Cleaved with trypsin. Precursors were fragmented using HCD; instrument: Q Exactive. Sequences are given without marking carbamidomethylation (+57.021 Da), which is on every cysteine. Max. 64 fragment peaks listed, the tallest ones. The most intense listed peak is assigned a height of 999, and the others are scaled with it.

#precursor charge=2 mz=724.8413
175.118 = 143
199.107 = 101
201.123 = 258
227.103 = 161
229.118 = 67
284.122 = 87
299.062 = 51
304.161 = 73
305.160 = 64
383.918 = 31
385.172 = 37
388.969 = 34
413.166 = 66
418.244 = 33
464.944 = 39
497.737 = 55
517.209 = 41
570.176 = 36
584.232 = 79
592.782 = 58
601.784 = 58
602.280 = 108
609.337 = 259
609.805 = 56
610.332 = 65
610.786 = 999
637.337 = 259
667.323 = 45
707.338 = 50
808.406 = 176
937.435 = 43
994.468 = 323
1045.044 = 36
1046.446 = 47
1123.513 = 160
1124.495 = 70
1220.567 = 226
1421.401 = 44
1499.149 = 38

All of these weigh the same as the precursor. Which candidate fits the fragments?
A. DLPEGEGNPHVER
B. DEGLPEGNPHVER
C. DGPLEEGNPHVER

Candidate A. b and y ions with a match: 13 for A, 7 for B and 7 for C.

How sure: 0.99
Peak annotations:
mz,ion
610.79,y11^2
994.47,y9
637.34,y5
201.12,a2
1220.57,y11
808.41,y7
227.10,internal PE
1123.51,y10
175.12,y1
602.28,y11-NH3^2
199.11,internal PE-CO
284.12,internal PEG
584.23,internal PEGEGN
304.16,y2
229.12,b2
413.17,internal PEGE
601.78,y11-H2O^2
497.74,y9^2
1046.45,b10
667.32,y12^2
937.44,y8